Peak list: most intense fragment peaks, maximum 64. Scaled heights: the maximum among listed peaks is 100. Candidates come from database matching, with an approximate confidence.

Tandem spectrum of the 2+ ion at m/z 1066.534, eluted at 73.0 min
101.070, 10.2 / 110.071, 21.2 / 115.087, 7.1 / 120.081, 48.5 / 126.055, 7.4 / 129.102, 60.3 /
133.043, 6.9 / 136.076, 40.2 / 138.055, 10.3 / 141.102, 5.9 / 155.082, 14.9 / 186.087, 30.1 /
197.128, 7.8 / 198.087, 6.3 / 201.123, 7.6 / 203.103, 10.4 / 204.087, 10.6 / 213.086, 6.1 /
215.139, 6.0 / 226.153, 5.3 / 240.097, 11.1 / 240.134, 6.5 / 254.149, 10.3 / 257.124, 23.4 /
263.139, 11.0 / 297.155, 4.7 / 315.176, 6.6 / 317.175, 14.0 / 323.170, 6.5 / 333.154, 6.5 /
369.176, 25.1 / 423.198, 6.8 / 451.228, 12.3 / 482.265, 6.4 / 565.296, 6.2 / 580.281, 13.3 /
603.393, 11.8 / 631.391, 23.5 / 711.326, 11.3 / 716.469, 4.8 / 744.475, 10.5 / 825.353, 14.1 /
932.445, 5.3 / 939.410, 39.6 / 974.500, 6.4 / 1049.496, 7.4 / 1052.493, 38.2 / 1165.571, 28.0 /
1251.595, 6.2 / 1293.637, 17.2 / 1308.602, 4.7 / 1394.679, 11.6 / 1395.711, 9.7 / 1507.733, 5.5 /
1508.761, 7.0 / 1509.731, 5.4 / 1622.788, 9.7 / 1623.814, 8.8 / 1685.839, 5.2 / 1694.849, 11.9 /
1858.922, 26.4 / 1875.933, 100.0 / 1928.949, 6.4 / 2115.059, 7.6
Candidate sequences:
* NAAPGVDLTQLLNNMRNQY (secure, 99%)
Modified residues: none
Share of listed intensity explained: 54%
Cleavages seen: 11 of 18
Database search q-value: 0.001
Protein match: Keratin, type I cytoskeletal 10 (Krt10, P02535)
Protein's organism: Mus musculus
Order taken from the database: N1-A2, P4-V6, D7-L8, R16-Y19
Peak annotations:
101.070, 10.2 Q immonium / 110.071, 21.2 n/a / 115.087, 7.1 n/a / 120.081, 48.5 n/a / 126.055, 7.4 n/a / 129.102, 60.3 n/a /
133.043, 6.9 n/a / 136.076, 40.2 Y immonium / 138.055, 10.3 n/a / 141.102, 5.9 n/a / 155.082, 14.9 internal-PG / 186.087, 30.1 b2 /
197.128, 7.8 internal-LT-H2O / 198.087, 6.3 n/a / 201.123, 7.6 n/a / 203.103, 10.4 n/a / 204.087, 10.6 n/a / 213.086, 6.1 n/a /
215.139, 6.0 internal-LT / 226.153, 5.3 n/a / 240.097, 11.1 b3-NH3 / 240.134, 6.5 internal-AAP / 254.149, 10.3 internal-PGV / 257.124, 23.4 b3 /
263.139, 11.0 n/a / 297.155, 4.7 internal-AAPG / 315.176, 6.6 n/a / 317.175, 14.0 n/a / 323.170, 6.5 n/a / 333.154, 6.5 n/a /
369.176, 25.1 internal-PGVD / 423.198, 6.8 n/a / 451.228, 12.3 n/a / 482.265, 6.4 n/a / 565.296, 6.2 n/a / 580.281, 13.3 y4 /
603.393, 11.8 n/a / 631.391, 23.5 n/a / 711.326, 11.3 y5 / 716.469, 4.8 n/a / 744.475, 10.5 n/a / 825.353, 14.1 y6 /
932.445, 5.3 n/a / 939.410, 39.6 y7 / 974.500, 6.4 n/a / 1049.496, 7.4 n/a / 1052.493, 38.2 y8 / 1165.571, 28.0 y9 /
1251.595, 6.2 n/a / 1293.637, 17.2 y10 / 1308.602, 4.7 n/a / 1394.679, 11.6 y11 / 1395.711, 9.7 n/a / 1507.733, 5.5 n/a /
1508.761, 7.0 n/a / 1509.731, 5.4 n/a / 1622.788, 9.7 y13 / 1623.814, 8.8 n/a / 1685.839, 5.2 n/a / 1694.849, 11.9 n/a /
1858.922, 26.4 y16-NH3 / 1875.933, 100.0 y16 / 1928.949, 6.4 y17-H2O / 2115.059, 7.6 n/a

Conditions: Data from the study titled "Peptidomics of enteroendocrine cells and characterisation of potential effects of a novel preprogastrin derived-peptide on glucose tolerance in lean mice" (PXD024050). The analysed material came from Mus musculus. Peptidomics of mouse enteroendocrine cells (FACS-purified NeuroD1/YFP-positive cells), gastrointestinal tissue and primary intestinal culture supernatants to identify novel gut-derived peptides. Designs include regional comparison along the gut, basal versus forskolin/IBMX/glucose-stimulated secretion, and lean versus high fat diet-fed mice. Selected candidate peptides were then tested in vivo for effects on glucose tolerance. The workflow contained no protease digestion step. Measured on Q Exactive.